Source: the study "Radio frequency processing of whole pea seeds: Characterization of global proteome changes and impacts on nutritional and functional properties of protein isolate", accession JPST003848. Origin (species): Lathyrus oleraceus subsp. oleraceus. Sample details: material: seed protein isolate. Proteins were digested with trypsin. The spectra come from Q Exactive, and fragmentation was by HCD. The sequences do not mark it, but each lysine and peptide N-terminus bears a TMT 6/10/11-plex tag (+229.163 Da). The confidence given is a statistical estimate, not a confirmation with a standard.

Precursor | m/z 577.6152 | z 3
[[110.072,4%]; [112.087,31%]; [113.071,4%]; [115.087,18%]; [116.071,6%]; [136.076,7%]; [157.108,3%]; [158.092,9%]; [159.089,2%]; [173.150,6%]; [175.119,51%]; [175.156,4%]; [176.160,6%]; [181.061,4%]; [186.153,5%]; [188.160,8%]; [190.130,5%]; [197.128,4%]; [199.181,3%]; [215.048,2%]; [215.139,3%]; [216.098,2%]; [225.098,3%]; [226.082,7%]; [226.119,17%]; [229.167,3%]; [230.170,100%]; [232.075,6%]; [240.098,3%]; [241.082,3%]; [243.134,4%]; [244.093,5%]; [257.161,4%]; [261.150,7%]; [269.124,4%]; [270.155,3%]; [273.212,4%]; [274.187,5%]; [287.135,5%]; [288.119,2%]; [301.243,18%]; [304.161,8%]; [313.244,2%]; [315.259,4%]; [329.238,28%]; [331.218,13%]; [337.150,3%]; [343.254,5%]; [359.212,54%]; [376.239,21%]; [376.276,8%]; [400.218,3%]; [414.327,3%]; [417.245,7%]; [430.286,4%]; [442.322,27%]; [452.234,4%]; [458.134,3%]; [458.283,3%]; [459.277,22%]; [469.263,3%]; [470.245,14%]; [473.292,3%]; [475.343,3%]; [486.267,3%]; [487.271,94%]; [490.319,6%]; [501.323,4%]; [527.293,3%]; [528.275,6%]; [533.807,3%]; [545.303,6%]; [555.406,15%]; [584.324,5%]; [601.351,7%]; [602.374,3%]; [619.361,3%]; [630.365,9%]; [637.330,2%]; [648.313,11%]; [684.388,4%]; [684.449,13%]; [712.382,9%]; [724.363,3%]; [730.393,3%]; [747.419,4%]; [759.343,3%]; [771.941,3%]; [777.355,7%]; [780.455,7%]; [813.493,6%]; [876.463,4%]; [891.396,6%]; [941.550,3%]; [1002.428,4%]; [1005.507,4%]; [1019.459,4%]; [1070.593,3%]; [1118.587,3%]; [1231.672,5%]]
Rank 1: EQPQQNECQLER, firm, 99%
Chemical formula: C67[13C]4H116N21[15N]O26S
Theoretical neutral mass: 1729.8256 Da
Precursor mass error: -1.1 ppm
Matched intensity: 53%
Backbone bonds with an ion: 11 of 11
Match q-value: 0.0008
Order taken from the database: none
Peaks accounted for:
112.09,R-NH3 immonium
157.11,y1-H2O
158.09,y1-NH3
175.12,y1
230.17,intact tag
287.14,y2-NH3
304.16,y2
331.22,a1
359.21,b1
400.22,y3-NH3
417.25,y3
459.28,a2
469.26,b2-H2O
470.25,b2-NH3
487.27,b2
527.29,y4-H2O
528.28,y4-NH3
545.30,y4
584.32,b3
648.31,y5
684.39,a4
712.38,b4
759.34,y6-H2O
777.36,y6
891.40,y7
1002.43,y8-NH3
1019.46,y8